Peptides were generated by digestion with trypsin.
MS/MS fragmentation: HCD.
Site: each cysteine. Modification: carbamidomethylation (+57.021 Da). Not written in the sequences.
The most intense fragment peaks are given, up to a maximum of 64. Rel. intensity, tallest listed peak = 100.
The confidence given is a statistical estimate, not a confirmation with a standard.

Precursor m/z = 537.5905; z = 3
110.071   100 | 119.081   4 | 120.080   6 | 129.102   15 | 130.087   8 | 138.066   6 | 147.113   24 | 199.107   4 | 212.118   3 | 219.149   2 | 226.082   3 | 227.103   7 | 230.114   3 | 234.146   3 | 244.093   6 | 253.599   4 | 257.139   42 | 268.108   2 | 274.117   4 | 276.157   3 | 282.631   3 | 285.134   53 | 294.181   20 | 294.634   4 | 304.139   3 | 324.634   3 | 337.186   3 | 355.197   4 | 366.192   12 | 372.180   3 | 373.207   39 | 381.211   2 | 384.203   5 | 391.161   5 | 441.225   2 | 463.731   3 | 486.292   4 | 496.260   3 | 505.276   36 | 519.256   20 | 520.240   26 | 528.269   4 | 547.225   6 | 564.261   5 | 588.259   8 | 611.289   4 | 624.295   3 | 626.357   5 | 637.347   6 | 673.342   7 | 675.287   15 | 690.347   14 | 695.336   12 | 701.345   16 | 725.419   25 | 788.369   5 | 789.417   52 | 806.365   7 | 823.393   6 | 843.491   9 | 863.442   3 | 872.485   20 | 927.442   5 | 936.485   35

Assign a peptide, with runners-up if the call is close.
{"RM[+15.9949]QDQLQAQDFSK": "near certain, 99%"}

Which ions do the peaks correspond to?
ion	m/z
imm(F)	120.08
y1-H2O	129.10
y1-NH3	130.09
y1	147.11
y2	234.15
b4++	274.12
b2	304.14
y3	381.21
b4	547.23
b5-CH4SO	611.29
y5	624.30
b5	675.29
y6	695.34
b6	788.37
y7-NH3	806.37
y7	823.39
y8	936.49

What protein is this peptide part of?
EH domain-containing protein 3 (EHD3, Q9NZN3, Homo sapiens), residues 358 to 370; the same sequence is also encoded elsewhere (other genes: 1).